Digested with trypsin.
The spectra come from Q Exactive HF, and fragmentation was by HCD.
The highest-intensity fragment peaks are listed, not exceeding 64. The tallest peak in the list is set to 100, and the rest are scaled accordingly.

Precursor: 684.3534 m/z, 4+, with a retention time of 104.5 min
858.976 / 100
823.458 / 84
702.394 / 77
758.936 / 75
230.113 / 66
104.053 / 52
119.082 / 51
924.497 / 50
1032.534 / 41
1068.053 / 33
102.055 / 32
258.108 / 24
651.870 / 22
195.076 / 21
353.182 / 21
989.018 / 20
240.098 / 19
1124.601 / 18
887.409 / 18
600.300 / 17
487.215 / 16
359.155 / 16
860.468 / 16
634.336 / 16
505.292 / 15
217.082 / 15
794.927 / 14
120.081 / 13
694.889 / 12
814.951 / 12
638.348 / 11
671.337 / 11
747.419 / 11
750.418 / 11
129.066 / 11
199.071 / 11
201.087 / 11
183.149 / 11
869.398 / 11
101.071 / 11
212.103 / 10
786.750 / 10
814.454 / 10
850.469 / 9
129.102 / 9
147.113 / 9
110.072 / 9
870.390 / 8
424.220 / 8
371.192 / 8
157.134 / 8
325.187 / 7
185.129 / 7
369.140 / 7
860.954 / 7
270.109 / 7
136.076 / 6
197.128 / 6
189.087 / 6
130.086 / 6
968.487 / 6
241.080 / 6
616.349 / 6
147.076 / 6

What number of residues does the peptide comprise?
Residues: 24.

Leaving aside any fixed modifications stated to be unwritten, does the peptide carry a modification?
No modification to report.

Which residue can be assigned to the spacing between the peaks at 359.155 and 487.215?
The gap comes to 128.060. The residue that fits is glutamine (Q), residue mass 128.059.

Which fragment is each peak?
101.071	imm(Q)
102.055	imm(E)
104.053	imm(M)
129.102	y1-H2O+
130.086	y1-NH3+
147.113	y1+
157.134	int(LA-CO)
185.129	int(LA)
189.087	int(SE-CO)
199.071	int(SE-H2O)
201.087	int(AE)
212.103	b2-H2O+
217.082	int(SE)
230.113	b2+
240.098	int(QE-H2O)
258.108	int(QE)
353.182	int(EQL-H2O)
359.155	b3+
371.192	int(EQL)
487.215	b4+
505.292	y4+
600.300	b5+
616.349	y10++
634.336	y5+
651.870	y11++
671.337	b6+
702.394	y12++
747.419	y6+
750.418	y13-NH3++
758.936	y13++
814.454	y14-H2O++
814.951	y14-NH3++
823.458	y14++
850.469	y15-NH3++
858.976	y15++
869.398	b8-H2O+
870.390	b8-NH3+
887.409	b8+
924.497	y16++
989.018	y17++
1032.534	y18++
1068.053	y19++
1124.601	y20++

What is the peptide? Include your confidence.
TQEQLASEMAELTARISQLEMARK (confidence 0.99)

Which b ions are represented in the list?
b2, b3, b4, b5, b6 and b8.

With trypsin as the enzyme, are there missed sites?
2 altogether: after R15 and R23.